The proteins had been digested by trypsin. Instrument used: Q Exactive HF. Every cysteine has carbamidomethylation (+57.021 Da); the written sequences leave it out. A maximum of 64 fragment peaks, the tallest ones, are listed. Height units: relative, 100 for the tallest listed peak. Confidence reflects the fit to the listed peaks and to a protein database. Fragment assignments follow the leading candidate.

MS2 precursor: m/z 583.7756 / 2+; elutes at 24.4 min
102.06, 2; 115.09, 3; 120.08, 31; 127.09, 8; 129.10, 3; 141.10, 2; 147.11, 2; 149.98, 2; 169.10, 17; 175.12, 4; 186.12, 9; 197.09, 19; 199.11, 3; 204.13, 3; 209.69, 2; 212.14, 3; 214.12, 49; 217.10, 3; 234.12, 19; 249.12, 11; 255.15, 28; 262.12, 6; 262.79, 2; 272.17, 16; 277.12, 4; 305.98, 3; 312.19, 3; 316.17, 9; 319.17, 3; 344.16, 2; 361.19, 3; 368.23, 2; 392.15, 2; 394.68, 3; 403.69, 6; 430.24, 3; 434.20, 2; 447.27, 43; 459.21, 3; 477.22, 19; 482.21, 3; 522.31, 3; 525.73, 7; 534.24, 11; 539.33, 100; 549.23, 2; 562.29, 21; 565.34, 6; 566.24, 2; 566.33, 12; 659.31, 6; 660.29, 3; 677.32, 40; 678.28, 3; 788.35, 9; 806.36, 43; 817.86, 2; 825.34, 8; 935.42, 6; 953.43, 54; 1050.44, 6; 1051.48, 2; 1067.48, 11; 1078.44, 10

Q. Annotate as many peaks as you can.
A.
147.11 → y1 +K
204.13 → y2 +G
447.27 → y4 +SR
562.29 → y5 +D
677.32 → y6 +D
806.36 → y7 +E
403.69 → y7^2
953.43 → y8 +F
477.22 → y8^2
1067.48 → y9 +N
534.24 → y9^2
214.12 → b2 +VN
361.19 → b3 +F
482.21 → b8^2
129.10 → y1-H2O
430.24 → y4-NH3
659.31 → y6-H2O
660.29 → y6-NH3
788.35 → y7-H2O
394.68 → y7-H2O^2
935.42 → y8-H2O
1050.44 → y9-NH3
525.73 → y9-NH3^2
197.09 → b2-NH3
344.16 → b3-NH3
186.12 → a2
234.12 → int. NF-CO
249.12 → int. FE-CO
262.12 → int. NF
277.12 → int. FE
102.06 → E immonium
120.08 → F immonium

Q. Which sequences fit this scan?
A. VNFEDDSRGK, 99%

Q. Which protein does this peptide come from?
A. Protein transport protein Sec31A (SEC31A, O94979), residues 479 to 488.

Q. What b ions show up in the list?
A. b2, b3 and b8.

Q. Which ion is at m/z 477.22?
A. The ion at m/z 477.22 is y8^2, corresponding to the last 8 residues (FEDDSRGK), charge 2+.

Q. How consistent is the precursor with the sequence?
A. Against the calculated m/z of 583.7755, the error is +0.2 ppm.